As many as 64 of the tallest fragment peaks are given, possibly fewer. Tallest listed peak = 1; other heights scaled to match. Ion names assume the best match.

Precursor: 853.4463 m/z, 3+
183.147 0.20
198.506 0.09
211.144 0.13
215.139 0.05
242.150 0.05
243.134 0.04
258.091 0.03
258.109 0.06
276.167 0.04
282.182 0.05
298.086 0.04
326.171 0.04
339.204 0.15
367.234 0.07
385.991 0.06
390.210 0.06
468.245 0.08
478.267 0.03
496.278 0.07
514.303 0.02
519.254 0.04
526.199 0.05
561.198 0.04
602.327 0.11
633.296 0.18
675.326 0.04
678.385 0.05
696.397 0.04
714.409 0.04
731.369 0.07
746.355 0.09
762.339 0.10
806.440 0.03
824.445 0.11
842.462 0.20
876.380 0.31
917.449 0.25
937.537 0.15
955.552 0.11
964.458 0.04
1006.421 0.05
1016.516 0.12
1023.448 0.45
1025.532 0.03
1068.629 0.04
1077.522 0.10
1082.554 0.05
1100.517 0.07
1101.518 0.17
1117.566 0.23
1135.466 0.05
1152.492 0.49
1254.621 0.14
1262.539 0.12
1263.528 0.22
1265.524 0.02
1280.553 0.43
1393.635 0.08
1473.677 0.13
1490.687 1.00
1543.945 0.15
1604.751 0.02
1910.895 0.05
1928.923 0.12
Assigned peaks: 276.167: y2, 390.210: y3, 519.254: y4, 633.296: y5, 762.339: y6, 876.380: y7, 1023.448: y8, 1152.492: y9, 1280.553: y10, 1393.635: y11, 1490.687: y12, 242.150: b2, 842.462: b8, 955.552: b9, 1068.629: b10, 1006.421: y8-NH3, 1135.466: y9-NH3, 1262.539: y10-H2O, 1263.528: y10-NH3, 496.278: b5-NH3, 696.397: b7-NH3, 824.445: b8-H2O, 937.537: b9-H2O, 211.144: internal-LP, 215.139: internal-IT, 243.134: internal-LE, 258.109: internal-QE, 339.204: internal-PIQ, 468.245: internal-PIQE
Potential peptides:
1. QLGITSLELLPIQEFNENENTR	very high, 99%
Mods: none; Monoisotopic mass: 2557.3024 Da; Explained intensity: 63%; Bonds covered: 14 of 21; From protein: Glycogen debranching protein GlgX (glgX, A0A0B7GWI8)
Probably mixed in: C(+57.02)GPLDAIC(+57.02)KPLALAPC(+57.02)TSDIHTVWEGAIGER (4+, m/z 852.67): 602.327: y6, 731.369: y7, 917.449: y8, 1016.516: y9, 1117.566: y10, 1254.621: y11

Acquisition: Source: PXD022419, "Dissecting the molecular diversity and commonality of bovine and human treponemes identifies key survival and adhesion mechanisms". Sample conditions: organism: Treponema phagedenis; material: cell pellet. Enzymatic digestion was performed using trypsin. The instrument was Q Exactive.